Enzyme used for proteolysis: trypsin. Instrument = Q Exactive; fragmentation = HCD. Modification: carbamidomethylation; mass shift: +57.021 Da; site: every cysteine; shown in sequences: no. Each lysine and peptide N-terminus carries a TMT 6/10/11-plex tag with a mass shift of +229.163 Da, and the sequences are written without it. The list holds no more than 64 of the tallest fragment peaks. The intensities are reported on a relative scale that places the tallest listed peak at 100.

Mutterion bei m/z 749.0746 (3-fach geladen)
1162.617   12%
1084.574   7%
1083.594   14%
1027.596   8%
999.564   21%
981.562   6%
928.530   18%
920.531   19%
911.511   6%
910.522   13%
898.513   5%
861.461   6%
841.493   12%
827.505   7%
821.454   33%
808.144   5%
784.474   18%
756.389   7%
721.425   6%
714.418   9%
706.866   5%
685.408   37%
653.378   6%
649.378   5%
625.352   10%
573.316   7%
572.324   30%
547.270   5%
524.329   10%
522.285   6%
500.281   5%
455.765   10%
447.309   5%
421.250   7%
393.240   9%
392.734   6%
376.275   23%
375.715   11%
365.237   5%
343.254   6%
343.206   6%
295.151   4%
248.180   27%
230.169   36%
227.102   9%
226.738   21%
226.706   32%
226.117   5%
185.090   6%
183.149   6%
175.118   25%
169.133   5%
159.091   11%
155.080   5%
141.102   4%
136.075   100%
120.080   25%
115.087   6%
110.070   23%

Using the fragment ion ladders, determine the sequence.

Charge 3+ and m/z 749.0746 put the neutral mass of the precursor at 2244.202 Da.

From the C-terminus, the y series, with water plus one proton (19.018) as its origin:
y1 175.118: +156.100 = R
y? 524.329: +349.211 = an unresolved gap
y? 653.378: +129.049 = E
y? 821.454: +168.076 = perhaps A + P (order unknown)
y? 920.531: +99.077 = V
y? 1083.594: +163.063 = Y
MH+ exceeds the last y ion by 1161.62, corresponding to an unresolved gap

b series (read from the N-terminus; start 1.007, a proton):
b1 343.254: +342.247 = L/I with the terminal +229.16
b3 572.324: +229.070 = perhaps D + N (order unknown)
b4 685.408: +113.084 = L/I
b5 784.474: +99.066 = V
b6 841.493: +57.019 = G
b7 928.530: +87.037 = S
b8 999.564: +71.034 = A
b9 1162.617: +163.053 = Y

Sequence with mass gaps: L[229.070]LVGSAYYV[168.076]E[349.211]R. Any L could be I.

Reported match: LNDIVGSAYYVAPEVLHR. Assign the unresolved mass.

229.070: ND, 229.070 by calculation
168.076: AP, 168.090 by calculation
349.211: VLH, 349.211 by calculation
The peptide's calculated mass is 2244.211 Da.

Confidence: confident
Peak labels:
m/z 110.070: imm(H)
m/z 136.075: imm(Y)
m/z 175.118: y1
m/z 227.102: internal PE
m/z 230.169: intact tag
m/z 295.151: y2-NH3
m/z 343.254: b1
m/z 375.715: y6++
m/z 524.329: y4
m/z 572.324: b3
m/z 653.378: y5
m/z 685.408: b4
m/z 784.474: b5
m/z 821.454: y7
m/z 841.493: b6
m/z 910.522: b7-H2O
m/z 911.511: b7-NH3
m/z 920.531: y8
m/z 928.530: b7
m/z 981.562: b8-H2O
m/z 999.564: b8
m/z 1083.594: y9
m/z 1162.617: b9